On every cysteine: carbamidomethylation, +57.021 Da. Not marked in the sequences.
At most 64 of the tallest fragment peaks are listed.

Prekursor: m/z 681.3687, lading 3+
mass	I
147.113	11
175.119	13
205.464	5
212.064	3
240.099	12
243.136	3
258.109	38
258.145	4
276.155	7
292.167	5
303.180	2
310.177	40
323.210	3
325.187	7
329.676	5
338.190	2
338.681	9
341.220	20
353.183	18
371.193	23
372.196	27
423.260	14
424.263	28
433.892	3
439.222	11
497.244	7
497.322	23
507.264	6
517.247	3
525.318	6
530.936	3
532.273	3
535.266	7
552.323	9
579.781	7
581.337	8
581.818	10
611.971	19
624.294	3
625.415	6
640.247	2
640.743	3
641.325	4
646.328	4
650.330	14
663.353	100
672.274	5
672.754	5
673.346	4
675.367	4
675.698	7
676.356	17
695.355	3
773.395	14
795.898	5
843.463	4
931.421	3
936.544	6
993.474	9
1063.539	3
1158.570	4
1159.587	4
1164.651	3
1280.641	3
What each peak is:
175.119	y1
497.322	y4
625.415	y5
936.544	y8
525.318	y9(2+)
1164.651	y10
843.463	y15(2+)
993.474	b9
497.244	b9(2+)
1280.641	b12
773.395	b14(2+)
675.367	precursor-H2O(3+)
675.698	precursor-NH3(3+)
Sequence: AERPSHTVDISSHKPPKR
Confidence: 0.90
Modifications: none
Elemental formula: C87H144N30O27
Theoretical neutral mass: 2041.0817 Da
Backbone bonds with an ion: 8 of 17
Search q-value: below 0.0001
Organism: Homo sapiens
Neutral mass: 2041.084 Da

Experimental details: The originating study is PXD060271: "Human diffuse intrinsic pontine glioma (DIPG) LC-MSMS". Source organism: Homo sapiens. Proteins were digested with trypsin. Precursors were fragmented using HCD; instrument: Q Exactive HF.